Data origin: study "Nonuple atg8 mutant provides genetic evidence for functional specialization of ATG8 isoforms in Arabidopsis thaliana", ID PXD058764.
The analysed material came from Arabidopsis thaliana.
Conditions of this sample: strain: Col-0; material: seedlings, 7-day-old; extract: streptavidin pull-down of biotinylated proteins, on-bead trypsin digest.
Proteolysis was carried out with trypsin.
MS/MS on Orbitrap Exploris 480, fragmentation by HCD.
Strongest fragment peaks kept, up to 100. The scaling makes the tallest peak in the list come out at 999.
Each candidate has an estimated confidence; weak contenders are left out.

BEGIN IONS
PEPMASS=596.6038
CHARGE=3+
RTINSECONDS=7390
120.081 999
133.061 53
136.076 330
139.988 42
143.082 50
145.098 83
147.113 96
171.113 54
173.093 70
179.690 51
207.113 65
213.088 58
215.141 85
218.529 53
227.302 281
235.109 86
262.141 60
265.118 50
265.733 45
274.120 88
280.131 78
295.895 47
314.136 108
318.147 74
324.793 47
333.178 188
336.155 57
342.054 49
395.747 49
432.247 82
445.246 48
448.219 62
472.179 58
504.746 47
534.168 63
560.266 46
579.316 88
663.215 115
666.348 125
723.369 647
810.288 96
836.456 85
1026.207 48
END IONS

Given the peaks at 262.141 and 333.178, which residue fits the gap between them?
Peak-to-peak difference 71.037; matches alanine (A), residue mass 71.037.

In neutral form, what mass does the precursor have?
It is 1786.790 Da, since (m/z − 1.00728) × 3 gives that value.

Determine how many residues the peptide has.
Residues: 17.

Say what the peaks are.
147.113 = y1 +K, 262.141 = y2 +D, 333.178 = y3 +A, 432.247 = y4 +V, 579.316 = y5 +F, 666.348 = y6 +S, 723.369 = y7 +G, 836.456 = y8 +L, 143.082 = b2 +AA, 171.113 = int LG, 207.113 = int SF-CO, 213.088 = int PD, 235.109 = int SF, 314.136 = int PDT, 534.168 = int PDTC(mmts)A, 663.215 = int PDTC(mmts)AE, 120.081 = immonium F

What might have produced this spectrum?
AAPDTC(mmts)AEFLGSFVADK (confident, 99%)

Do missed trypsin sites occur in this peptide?
It has none.

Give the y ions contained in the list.
y1, y2, y3, y4, y5, y6, y7 and y8.